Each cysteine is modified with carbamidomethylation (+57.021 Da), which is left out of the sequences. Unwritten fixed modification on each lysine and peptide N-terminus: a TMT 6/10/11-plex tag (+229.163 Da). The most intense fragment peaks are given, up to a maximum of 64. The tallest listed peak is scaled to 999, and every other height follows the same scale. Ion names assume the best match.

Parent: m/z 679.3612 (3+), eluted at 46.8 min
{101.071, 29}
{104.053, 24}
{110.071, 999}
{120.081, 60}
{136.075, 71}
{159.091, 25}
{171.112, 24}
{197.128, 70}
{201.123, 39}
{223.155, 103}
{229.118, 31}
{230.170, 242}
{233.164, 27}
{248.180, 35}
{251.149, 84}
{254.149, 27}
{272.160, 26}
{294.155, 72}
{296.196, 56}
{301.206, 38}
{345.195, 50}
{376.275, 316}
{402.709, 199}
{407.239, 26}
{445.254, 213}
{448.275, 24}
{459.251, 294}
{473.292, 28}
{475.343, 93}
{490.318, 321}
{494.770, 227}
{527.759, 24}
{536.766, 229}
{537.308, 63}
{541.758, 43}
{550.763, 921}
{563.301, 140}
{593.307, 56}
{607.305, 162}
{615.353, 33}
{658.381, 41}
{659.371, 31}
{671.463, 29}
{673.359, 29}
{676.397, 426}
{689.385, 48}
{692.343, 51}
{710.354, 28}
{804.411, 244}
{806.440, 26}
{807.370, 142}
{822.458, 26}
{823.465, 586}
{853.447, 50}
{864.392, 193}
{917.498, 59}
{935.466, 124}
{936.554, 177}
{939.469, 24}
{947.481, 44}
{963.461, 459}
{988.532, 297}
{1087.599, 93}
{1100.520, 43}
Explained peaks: y1 376.275; y2 490.318; y3 676.397; y4 823.465; y5 936.554; y6++ 537.308; y8++ 615.353; b1 301.206; b2 448.275; b3 563.301; b4 692.343; b5 807.370; b6 864.392; b7 963.461; b8 1100.520; b8++ 550.763; b9++ 607.305; y2-NH3 473.292; y3-NH3 659.371; y4-NH3 806.440; b8-H2O++ 541.758; a7 935.466; parent-H2O+++ 673.359; int HI-CO 223.155; int HI 251.149; int GVH 294.155; int GVHI 407.239; immonium H 110.071; immonium F 120.081; immonium W 159.091; cleaved tag 230.170
Possible identities:
  AFDEN(deam)GVHIFWNK (0.99)
Modified residues: deamidation on N5 | Calculated mass: 2035.0569 Da | Precursor error: +2.4 ppm | Bond coverage: 12 of 12 | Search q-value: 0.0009 | Neutral mass: 2035.062 Da | Order not shown by the fragments: none

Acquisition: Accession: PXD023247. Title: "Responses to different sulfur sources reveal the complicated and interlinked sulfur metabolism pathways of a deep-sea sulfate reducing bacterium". The specimen is from Oceanidesulfovibrio marinus. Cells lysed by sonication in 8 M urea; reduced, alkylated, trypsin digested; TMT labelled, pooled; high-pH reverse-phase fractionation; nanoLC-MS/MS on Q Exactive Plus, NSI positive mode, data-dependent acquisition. Conditions of this sample: run type: fraction series; strain: CS1; material: cells. Proteins were cut into peptides with trypsin. These are HCD spectra acquired on Q Exactive Plus.